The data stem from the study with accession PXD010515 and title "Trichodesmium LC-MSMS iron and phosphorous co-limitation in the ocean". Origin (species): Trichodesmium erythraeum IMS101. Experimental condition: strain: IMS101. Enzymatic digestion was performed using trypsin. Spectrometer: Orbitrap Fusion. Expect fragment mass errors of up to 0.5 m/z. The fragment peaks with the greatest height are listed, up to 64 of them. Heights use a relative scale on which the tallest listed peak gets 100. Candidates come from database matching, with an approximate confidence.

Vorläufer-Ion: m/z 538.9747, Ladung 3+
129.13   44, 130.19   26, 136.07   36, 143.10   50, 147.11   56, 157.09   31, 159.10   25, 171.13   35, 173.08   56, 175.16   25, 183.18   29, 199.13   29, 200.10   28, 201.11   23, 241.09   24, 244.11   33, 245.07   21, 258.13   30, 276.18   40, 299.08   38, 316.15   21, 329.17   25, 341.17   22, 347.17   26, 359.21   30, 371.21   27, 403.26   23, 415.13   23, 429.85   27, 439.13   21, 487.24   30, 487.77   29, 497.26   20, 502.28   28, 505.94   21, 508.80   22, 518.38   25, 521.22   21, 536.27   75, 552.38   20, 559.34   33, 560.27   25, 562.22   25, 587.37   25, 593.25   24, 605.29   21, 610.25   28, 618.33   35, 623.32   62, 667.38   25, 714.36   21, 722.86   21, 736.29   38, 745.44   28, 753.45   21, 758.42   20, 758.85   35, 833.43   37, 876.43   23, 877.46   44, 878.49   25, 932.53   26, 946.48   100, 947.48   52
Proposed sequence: VAQEIKPIISPYEK
Assignment confidence: near certain
Other possibilities: -
Matched intensity: 39%; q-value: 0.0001; Source protein: Transglutaminase-like (Tery_0156, Q11A24); Organism: Trichodesmium erythraeum; Neutral mass: 1613.902 Da; Residues the ladder does not order: E4-I5, P7-I8
Assigned peaks:
y1: 147.11
y2: 276.18
y3: 439.13
y4: 536.27
y5: 623.32
y6: 736.29
y8: 946.48
y9+++: 359.21
y12++: 722.86
y13++: 758.85
b2: 171.13
b3: 299.08
y1-H2O: 129.13
y5-H2O: 605.29
b9-H2O++: 487.77
a2: 143.10
imm Y: 136.07
y8 13C: 947.48